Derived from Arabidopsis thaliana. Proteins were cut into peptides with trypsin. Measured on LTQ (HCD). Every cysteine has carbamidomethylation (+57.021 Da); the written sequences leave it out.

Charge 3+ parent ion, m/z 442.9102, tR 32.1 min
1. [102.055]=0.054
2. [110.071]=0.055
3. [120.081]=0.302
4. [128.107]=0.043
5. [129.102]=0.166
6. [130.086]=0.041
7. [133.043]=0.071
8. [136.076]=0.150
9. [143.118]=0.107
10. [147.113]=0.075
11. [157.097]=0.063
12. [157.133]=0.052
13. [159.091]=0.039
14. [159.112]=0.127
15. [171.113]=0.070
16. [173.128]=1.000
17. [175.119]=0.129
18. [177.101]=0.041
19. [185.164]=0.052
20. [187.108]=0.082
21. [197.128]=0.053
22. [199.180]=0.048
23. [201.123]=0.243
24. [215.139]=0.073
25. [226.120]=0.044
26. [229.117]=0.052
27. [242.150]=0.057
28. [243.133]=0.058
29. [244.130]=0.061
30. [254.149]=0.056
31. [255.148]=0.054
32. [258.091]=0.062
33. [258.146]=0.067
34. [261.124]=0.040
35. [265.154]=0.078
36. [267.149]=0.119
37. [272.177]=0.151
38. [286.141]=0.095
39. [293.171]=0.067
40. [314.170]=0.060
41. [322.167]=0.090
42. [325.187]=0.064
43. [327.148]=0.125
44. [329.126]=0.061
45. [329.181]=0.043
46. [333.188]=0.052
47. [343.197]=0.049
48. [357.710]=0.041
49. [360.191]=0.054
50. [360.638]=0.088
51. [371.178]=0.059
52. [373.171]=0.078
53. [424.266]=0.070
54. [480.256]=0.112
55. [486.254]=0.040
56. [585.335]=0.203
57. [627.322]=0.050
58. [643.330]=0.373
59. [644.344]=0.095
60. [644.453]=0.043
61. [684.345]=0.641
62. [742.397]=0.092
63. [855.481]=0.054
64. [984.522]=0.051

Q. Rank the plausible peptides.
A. {"VSGVEIVPHFSR": "near certain"}

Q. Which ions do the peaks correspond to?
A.
E immonium 102.055
H immonium 110.071
F immonium 120.081
a(2) 159.112
y(1) 175.119
b(2) 187.108
b(3)-H2O 226.120
b(3) 244.130
int(GVE) 286.141
y(5) 2+ 322.167
b(4)-H2O 325.187
b(4) 343.197
int(SGVE) 373.171
y(5) 643.330
y(6) 742.397
y(7) 855.481
y(8) 984.522

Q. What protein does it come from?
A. NEDD8-activating enzyme E1 catalytic subunit (ECR1, O65041), residues 113 to 124; it is shared, with other genes numbering 3.